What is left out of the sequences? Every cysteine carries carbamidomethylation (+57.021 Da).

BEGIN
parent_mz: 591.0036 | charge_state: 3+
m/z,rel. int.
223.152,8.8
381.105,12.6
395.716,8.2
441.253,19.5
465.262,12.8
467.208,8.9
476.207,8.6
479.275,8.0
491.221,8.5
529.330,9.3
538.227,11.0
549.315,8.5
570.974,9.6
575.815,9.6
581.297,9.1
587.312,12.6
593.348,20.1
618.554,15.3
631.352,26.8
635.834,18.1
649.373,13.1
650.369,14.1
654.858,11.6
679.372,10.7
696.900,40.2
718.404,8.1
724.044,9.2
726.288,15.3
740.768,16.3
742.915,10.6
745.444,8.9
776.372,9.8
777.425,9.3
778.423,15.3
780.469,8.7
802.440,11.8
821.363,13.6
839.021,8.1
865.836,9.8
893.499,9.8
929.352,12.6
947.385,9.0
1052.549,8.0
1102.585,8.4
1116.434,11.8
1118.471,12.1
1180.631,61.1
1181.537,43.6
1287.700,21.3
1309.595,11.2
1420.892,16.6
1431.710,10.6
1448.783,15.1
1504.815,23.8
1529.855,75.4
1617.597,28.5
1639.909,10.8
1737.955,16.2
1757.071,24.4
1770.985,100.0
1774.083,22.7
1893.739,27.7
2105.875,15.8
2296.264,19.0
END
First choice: LQHLGEVIHIFSHIK, 99%
Formula: C83H131N23O20
Monoisotopic mass: 1769.9941 Da
Precursor error: -2.9 ppm
Backbone bonds with an ion: 7 of 14
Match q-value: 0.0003
Fragment assignments:
y7(2+)	441.253
b5	549.315
y5	631.352
b12-17(2+)	679.372
y12(2+)	696.900
b7	777.425
b11	1287.700
y13	1529.855
y14-18	1639.909

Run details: Sample source (organism): Mus musculus. Peptides were produced with trypsin as the protease. Data were collected on timsTOF Pro. Fragment m/z values are singly charged equivalents where a charge could be assigned, and as recorded otherwise.